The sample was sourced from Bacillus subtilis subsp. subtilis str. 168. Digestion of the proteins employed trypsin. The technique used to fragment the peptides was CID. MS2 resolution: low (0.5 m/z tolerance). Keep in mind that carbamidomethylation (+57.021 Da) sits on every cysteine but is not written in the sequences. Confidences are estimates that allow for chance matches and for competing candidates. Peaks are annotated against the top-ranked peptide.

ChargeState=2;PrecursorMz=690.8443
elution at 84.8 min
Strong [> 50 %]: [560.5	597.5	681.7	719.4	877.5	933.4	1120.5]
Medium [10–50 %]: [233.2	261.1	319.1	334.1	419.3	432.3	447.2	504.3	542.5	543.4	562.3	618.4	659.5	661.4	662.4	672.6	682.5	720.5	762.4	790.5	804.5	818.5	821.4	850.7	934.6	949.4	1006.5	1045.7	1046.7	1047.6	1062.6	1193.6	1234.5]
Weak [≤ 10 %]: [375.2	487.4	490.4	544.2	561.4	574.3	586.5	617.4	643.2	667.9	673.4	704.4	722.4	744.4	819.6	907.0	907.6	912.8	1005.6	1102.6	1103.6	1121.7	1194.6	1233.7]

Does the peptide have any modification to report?
None.

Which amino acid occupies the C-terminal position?
Lysine [K].

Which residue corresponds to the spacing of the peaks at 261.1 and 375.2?
The two peaks differ by 114.1; this matches asparagine (N), residue mass 114.0.

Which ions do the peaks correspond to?
233.2 a2
261.1 b2
319.1 y3
375.2 b3
432.3 y4
487.4 b4-NH3
504.3 b4
543.4 y5-NH3
560.5 y5
561.4 y5 isotope
574.3 b5-NH3
617.4 y11++
659.5 y6
681.7 p-H2O++
704.4 b6-H2O
722.4 b6
790.5 y7
804.5 b7-NH3
821.4 b7
877.5 y8
949.4 b8
1006.5 y9
1062.6 b9
1103.6 y10-NH3
1120.5 y10
1121.7 y10 isotope
1233.7 y11
1234.5 b11

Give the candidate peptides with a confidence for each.
FLNESMVQLGDK
Confidence: very strong

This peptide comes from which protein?
Glycine--tRNA ligase beta subunit (glyS, P54381), residues 19 to 30.

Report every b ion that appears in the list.
b2, b3, b4, b6, b7, b8, b9 and b11.

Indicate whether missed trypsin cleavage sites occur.
Missed sites: 0.